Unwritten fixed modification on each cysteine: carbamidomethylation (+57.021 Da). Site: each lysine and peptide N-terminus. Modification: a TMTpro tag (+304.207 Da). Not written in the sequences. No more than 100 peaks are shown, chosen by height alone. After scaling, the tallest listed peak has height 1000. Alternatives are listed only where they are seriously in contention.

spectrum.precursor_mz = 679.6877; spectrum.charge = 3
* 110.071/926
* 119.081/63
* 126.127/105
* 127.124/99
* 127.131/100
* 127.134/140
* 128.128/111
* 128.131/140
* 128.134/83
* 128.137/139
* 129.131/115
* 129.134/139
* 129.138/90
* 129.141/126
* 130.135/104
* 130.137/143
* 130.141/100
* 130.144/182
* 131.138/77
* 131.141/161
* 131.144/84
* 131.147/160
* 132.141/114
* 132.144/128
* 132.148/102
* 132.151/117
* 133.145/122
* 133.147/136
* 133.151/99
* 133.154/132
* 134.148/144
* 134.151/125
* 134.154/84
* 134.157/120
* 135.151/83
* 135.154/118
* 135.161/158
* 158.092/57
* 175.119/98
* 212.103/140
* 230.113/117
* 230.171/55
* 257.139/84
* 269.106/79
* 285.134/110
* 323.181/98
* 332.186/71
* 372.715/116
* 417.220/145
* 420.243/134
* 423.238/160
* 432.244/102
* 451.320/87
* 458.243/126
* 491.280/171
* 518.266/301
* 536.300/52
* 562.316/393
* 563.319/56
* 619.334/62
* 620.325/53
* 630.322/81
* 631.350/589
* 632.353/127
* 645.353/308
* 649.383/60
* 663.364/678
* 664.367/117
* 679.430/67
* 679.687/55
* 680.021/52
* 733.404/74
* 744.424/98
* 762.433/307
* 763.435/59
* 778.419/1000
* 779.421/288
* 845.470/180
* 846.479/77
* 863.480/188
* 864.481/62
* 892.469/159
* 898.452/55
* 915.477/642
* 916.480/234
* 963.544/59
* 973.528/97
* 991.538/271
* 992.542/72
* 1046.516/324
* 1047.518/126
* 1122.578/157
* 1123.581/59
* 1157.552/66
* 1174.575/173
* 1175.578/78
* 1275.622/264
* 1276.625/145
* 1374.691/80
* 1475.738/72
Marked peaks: 175.12: y1; 417.22: y4; 518.27: y5; 631.35: y6; 778.42: y7; 915.48: y8; 458.24: y8++; 1046.52: y9; 1174.58: y10; 1275.62: y11; 1374.69: y12; 1475.74: y13; 420.24: b1; 491.28: b2; 562.32: b3; 663.36: b4; 762.43: b5; 863.48: b6; 991.54: b7; 1122.58: b8; 630.32: b9++; 158.09: y1-NH3; 898.45: y8-NH3; 1157.55: y10-NH3; 645.35: b4-H2O; 744.42: b5-H2O; 845.47: b6-H2O; 973.53: b7-H2O; 963.54: a7; 679.69: precursor+++; 212.10: internal TQ-H2O; 230.11: internal TQ; 257.14: internal HF-CO; 269.11: internal MH; 285.13: internal HF; 110.07: immonium H; 126.13: reporter ion; 127.12: reporter ion; 127.13: reporter ion; 127.13: reporter ion; 128.13: reporter ion; 128.13: reporter ion; 128.13: reporter ion; 128.14: reporter ion; 129.13: reporter ion; 129.13: reporter ion; 129.14: reporter ion; 129.14: reporter ion; 130.14: reporter ion; 130.14: reporter ion; 130.14: reporter ion; 130.14: reporter ion; 131.14: reporter ion; 131.14: reporter ion; 131.14: reporter ion; 131.15: reporter ion; 132.14: reporter ion; 132.14: reporter ion; 132.15: reporter ion; 132.15: reporter ion; 133.15: reporter ion; 133.15: reporter ion; 133.15: reporter ion; 133.15: reporter ion; 134.15: reporter ion; 134.15: reporter ion; 134.15: reporter ion; 134.16: reporter ion; 135.15: reporter ion; 135.15: reporter ion; 135.16: reporter ion; 563.32: b3 M+1; 632.35: y6 M+1; 664.37: b4 M+1; 680.02: precursor+++ M+1; 763.44: b5 M+1; 779.42: y7 M+1; 846.48: b6-H2O M+1; 864.48: b6 M+1; 916.48: y8 M+1; 992.54: b7 M+1; 1047.52: y9 M+1; 1123.58: b8 M+1; 1175.58: y10 M+1; 1276.63: y11 M+1
Sequence: DAATVTQMHFLTGQGR (confidence 0.99)
Modified residues: only the fixed ones | Chemical formula: C81[13C]7H142N24[15N]2O27S | Bond coverage: 13 of 15 | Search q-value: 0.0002 | From protein: Lethal(2) giant larvae protein homolog 1 (LLGL1, Q15334) | Observed mass: 2036.041 Da

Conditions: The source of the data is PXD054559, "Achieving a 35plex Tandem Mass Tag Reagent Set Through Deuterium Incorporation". Material from Homo sapiens was analysed. Recorded for this sample: material: cells. The digestion used trypsin. MS2 fragmentation method: HCD.